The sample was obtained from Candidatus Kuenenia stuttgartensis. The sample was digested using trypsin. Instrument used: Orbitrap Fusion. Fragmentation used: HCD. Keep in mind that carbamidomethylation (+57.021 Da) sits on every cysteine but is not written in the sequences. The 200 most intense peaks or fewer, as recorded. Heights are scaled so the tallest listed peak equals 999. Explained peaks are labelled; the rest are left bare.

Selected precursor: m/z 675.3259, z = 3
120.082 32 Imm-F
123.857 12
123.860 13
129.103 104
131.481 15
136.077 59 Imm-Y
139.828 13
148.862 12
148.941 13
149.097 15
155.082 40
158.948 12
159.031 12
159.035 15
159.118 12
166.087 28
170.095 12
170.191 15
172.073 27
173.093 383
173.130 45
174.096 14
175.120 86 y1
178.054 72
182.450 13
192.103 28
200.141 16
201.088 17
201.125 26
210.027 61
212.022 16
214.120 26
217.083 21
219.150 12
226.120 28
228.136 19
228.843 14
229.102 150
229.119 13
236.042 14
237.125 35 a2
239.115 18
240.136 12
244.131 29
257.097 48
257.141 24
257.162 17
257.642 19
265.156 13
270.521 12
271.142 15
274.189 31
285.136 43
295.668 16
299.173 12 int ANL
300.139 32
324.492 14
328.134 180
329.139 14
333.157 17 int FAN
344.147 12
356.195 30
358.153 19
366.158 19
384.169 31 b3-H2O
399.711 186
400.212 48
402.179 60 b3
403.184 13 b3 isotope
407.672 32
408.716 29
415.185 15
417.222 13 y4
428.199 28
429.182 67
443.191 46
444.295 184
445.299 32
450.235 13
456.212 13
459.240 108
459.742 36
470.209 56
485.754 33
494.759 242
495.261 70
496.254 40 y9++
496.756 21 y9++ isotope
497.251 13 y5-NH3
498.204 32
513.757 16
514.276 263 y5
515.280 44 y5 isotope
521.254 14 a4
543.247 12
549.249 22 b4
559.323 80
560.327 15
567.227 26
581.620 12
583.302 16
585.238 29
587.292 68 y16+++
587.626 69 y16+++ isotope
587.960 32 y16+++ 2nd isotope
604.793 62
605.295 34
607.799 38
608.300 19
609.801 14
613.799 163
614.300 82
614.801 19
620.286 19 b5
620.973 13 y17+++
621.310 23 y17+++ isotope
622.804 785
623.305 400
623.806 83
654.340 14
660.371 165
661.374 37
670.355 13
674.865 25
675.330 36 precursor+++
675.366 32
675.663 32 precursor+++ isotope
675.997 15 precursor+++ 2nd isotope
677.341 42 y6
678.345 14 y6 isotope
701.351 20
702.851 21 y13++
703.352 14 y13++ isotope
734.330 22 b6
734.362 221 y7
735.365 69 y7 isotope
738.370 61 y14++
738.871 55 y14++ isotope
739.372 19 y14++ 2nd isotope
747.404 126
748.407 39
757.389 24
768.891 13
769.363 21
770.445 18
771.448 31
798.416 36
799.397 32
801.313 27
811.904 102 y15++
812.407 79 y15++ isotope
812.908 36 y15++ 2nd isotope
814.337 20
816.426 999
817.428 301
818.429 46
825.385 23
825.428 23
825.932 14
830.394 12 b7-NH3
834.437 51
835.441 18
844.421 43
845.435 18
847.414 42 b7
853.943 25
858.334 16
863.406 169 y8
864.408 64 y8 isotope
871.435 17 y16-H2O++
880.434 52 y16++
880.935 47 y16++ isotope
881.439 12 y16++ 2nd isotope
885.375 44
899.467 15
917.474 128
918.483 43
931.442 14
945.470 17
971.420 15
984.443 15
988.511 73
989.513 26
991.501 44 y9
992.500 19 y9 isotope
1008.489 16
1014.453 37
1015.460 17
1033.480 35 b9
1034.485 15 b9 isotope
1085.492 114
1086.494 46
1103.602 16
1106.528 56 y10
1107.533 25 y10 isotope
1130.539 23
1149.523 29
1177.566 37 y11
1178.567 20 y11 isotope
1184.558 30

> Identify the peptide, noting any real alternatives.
{"YTHFANLADKEGYPNAGR": "99%"}